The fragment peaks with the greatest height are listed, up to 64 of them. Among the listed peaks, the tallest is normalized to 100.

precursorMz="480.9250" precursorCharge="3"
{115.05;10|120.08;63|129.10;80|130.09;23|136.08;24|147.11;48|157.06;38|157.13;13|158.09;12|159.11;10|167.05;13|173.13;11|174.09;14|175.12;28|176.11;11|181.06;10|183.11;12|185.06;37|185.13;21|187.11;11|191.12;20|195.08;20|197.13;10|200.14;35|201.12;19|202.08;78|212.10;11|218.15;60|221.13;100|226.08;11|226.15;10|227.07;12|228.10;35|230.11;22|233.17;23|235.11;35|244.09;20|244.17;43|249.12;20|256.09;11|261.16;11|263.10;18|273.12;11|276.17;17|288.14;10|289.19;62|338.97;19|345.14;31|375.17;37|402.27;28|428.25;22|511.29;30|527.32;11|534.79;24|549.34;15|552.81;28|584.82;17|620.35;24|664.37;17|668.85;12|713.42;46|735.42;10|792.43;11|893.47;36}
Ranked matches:
  SNAFKTQDFIAAK, 99%
Modifications: none; Molecular formula: C65H101N17O20; Theoretical neutral mass: 1439.7409 Da; Error: +8.5 ppm; Intensity explained: 47%; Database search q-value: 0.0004; Neutral mass: 1439.753 Da; Residues whose order the peaks leave open: S1-N2
Fragment assignments: {"120.08": "imm. F", "129.10": "y1-H2O", "130.09": "y1-NH3", "147.11": "y1", "174.09": "a2", "185.06": "b2-NH3", "200.14": "y2-H2O", "201.12": "y2-NH3", "202.08": "b2", "218.15": "y2", "256.09": "b3-NH3", "273.12": "b3", "289.19": "y3", "345.14": "internal TQD", "402.27": "y4", "511.29": "y9++", "549.34": "y5", "584.82": "y10++", "620.35": "y11++", "664.37": "y6", "668.85": "y12-NH3++", "792.43": "y7", "893.47": "y8"}

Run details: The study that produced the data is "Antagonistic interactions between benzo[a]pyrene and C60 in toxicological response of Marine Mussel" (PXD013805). Sample organism: Mytilus galloprovincialis. The digesting enzyme was trypsin. Instrument for these spectra: LTQ Orbitrap Velos.